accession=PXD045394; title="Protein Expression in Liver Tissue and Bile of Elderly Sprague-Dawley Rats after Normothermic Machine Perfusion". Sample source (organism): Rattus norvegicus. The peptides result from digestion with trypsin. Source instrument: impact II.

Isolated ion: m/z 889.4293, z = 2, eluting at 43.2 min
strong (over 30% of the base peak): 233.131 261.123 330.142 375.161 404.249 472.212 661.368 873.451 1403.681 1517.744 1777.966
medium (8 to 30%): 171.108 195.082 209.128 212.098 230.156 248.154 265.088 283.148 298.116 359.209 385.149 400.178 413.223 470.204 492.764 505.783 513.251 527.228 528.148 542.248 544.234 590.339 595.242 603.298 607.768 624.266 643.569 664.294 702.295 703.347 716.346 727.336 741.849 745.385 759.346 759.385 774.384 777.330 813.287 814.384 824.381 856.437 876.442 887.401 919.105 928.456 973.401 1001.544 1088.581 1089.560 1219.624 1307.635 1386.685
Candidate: PYNPSMSKPDAWGVTK, confident, 99%
Mods: none; Elemental formula: C80H120N20O24S; Explained intensity: 49%; Precursor neutral mass: 1776.844 Da
Matched peaks: 233.131 -> a2, 261.123 -> b2, 375.161 -> b3, 404.249 -> y4, 470.204 -> int(PDAW), 472.212 -> b4, 492.764 -> y9-NH3^2, 527.228 -> int(PDAWG), 590.339 -> y5, 661.368 -> y6, 759.385 -> y14^2, 777.330 -> b7, 856.437 -> y8-NH3, 873.451 -> y8, 887.401 -> b8-H2O, 1001.544 -> y9, 1088.581 -> y10, 1219.624 -> y11, 1386.685 -> y13-NH3, 1403.681 -> y13, 1517.744 -> y14